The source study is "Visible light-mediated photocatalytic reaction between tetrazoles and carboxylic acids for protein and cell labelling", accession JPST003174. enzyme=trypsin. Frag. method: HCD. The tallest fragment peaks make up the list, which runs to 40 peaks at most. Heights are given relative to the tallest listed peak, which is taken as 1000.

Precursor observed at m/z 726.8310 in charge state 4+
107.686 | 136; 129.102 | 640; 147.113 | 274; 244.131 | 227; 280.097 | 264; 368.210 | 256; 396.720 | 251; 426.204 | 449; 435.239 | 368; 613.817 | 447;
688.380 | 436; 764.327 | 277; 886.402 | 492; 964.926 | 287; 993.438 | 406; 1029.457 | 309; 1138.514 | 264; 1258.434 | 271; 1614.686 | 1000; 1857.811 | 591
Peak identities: 129.102 y1-H2O, 147.113 y1, 244.131 KD internal, 435.239 y3, 764.327 y14++, 964.926 y19++, 993.438 y20++, 1614.686 y15, 1857.811 y18
Suggested sequence: IKDAM[Oxidation]IC[Carbamidomethyl]AGASGVSSC[Carbamidomethyl]M[Dioxidation]GDSGGPLVC[Carbamidomethyl]KK
Confidence: 0.35
Measured neutral mass: 2903.295 Da